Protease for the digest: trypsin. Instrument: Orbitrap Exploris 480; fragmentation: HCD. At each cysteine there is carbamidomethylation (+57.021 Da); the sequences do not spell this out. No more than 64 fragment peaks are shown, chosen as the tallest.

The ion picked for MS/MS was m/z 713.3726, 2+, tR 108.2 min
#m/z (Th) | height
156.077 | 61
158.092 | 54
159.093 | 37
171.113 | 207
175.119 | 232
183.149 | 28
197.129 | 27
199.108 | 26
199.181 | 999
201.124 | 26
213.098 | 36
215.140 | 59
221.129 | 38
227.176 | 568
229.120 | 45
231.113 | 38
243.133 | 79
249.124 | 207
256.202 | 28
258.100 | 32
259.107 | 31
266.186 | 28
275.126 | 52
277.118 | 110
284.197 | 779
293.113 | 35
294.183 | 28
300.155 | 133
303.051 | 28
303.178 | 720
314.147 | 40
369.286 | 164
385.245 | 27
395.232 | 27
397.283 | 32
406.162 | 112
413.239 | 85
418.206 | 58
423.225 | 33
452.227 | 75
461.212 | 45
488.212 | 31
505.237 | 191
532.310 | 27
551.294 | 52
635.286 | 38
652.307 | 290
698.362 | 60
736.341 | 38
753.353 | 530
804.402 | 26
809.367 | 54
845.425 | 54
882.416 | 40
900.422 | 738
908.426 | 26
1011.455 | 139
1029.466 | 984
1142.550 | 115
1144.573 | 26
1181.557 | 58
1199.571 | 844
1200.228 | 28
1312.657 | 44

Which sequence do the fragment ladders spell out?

The 2+ precursor at m/z 713.3726 corresponds to a neutral mass of 1424.731 Da.

y series, reading in from the C-terminus, initial value water plus a proton (19.018):
y1 175.119: +156.101 = R
y ion 303.178: +128.059 = a gap, perhaps Q, or A + G
y ion 418.206: +115.028 = D
y ion 505.237: +87.031 = S
y ion 652.307: +147.070 = F
y ion 753.353: +101.046 = T
y ion 900.422: +147.069 = F
y ion 1029.466: +129.044 = E
y ion 1142.550: +113.084 = L/I
y ion 1199.571: +57.021 = G
y ion 1312.657: +113.086 = L/I
Mass difference, last y ion to MH+: 113.08 = L/I

b ions: N-terminus first, starting mass one proton (1.007):
b2 227.176: +226.169 = a mass that would fit L/I + L/I
b3 284.197: +57.021 = G
b4 397.283: +113.086 = L/I

These steps get as far as LLGLEFTFSD(128.059 Da)R, leaving the gaps open. Leu and Ile weigh the same, so both are written L.

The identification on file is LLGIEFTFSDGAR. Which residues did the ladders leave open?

Gap 128.059 -> GA (128.059)
The whole peptide comes to 1424.730 Da, against 1424.731 measured.

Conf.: secure, 99%
Fragment annotation: {"199.181": "a2", "1029.466": "y9", "1199.571": "y11", "284.197": "b3", "900.422": "y8", "303.178": "y3", "227.176": "b2", "753.353": "y7", "652.307": "y6", "175.119": "y1", "171.113": "int(LG)", "249.124": "int(FT)", "505.237": "y5", "369.286": "a4", "1011.455": "y9-H2O", "300.155": "int(GIE)", "1142.550": "y10", "277.118": "int(EF)", "413.239": "int(LGIE)", "243.133": "int(IE)", "215.140": "int(IE-CO)", "418.206": "y4", "1181.557": "y11-H2O", "158.092": "y1-NH3", "1312.657": "y12", "882.416": "y8-H2O", "221.129": "int(FT-CO)", "635.286": "y6-NH3", "231.113": "int(FT-H2O)", "397.283": "b4", "259.107": "int(EF-H2O)", "488.212": "y5-NH3", "266.186": "b3-H2O", "256.202": "a3"}